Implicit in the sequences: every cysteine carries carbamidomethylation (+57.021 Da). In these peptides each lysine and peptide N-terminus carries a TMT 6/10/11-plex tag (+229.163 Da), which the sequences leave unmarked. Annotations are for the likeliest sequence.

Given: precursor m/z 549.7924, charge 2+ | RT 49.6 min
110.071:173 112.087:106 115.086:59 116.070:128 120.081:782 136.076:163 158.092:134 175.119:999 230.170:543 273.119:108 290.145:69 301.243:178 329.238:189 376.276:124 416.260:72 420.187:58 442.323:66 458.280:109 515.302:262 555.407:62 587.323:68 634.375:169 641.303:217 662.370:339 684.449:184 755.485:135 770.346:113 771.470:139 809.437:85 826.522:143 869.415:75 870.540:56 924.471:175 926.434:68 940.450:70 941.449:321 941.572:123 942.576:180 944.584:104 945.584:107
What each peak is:
y1 175.119
y2 290.145
y5 641.303
y6 770.346
b1 329.238
b2 458.280
b3 515.302
b4 662.370
b5 809.437
b6 924.471
y1-NH3 158.092
y2-NH3 273.119
y3-NH3 420.187
a1 301.243
a4 634.375
R-NH3 immonium 112.087
F immonium 120.081
tag ion 230.170
Sequences that fit:
1. VEGFFDR [confident]
Calculated mass: 1097.5708 Da
Precursor error: -0.5 ppm
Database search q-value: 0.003
From protein: Glutamate dehydrogenase 1, mitochondrial (Glud1, P26443)
Protein's organism: Mus musculus
Residues the ladder does not order: none

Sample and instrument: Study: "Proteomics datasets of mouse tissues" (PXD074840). Sample from Mus musculus. The sample: strain: C57BL/6N; sex: male and female mixed in TMT set. Digestion was done with trypsin. Fragmentation was carried out by HCD, with Orbitrap Exploris 240 as the instrument.